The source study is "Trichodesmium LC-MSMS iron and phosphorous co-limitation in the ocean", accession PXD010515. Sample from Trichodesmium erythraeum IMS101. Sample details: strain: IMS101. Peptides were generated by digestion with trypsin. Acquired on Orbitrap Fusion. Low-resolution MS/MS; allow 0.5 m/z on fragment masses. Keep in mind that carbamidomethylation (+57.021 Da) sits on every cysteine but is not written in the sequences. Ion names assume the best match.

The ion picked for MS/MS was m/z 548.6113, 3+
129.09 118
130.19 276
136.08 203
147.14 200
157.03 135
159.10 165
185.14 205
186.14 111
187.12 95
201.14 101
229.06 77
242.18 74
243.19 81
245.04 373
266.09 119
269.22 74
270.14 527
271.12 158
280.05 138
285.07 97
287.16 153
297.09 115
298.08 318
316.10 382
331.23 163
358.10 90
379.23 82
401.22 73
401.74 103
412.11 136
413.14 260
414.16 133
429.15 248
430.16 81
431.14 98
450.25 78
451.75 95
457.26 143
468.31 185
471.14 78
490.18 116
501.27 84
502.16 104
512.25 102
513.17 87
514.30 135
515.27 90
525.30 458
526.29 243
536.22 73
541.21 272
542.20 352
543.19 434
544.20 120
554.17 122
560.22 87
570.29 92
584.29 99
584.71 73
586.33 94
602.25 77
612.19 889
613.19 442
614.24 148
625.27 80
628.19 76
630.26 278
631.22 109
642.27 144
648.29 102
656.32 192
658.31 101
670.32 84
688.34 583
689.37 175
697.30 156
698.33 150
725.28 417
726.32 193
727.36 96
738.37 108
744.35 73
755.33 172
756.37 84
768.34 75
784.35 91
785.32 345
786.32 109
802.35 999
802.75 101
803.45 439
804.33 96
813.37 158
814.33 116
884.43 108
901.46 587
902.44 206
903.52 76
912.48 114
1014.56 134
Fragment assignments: 802.35 is y7+, 612.19 is b5-H2O+, 901.46 is y8+, 688.34 is y6+, 525.30 is y5+, 613.19 is b5-H2O+ M+1, 725.28 is b6-H2O+, 298.08 is b2-NH3+, 630.26 is b5+, 541.21 is b4-H2O+, 902.44 is y8+ M+1, 136.08 is immonium Y, 147.14 is y1+, 468.31 is y4+, 689.37 is y6+ M+1, 159.10 is immonium W, 331.23 is y3+, 287.16 is a2+, 412.11 is b3-H2O+, 1014.56 is y9+, 129.09 is y1-H2O+, 297.09 is b2-H2O+, 631.22 is b5+ M+1, 401.74 is y7++, 451.75 is y8++, 560.22 is b9++, 670.32 is y6-H2O+, 243.19 is y2-NH3+, 450.25 is y4-H2O+, 602.25 is a5+, 242.18 is y2-H2O+
Putative peptide: QWDEAIVNYGHALK (99%)
Explained intensity: 44%
Bonds covered: 8 of 13
From protein: Glycosyl transferase, family 2 (Tery_1492, Q115P5)
Protein's organism: Trichodesmium erythraeum
Residues whose order the peaks leave open: Q1-A5, A12-L13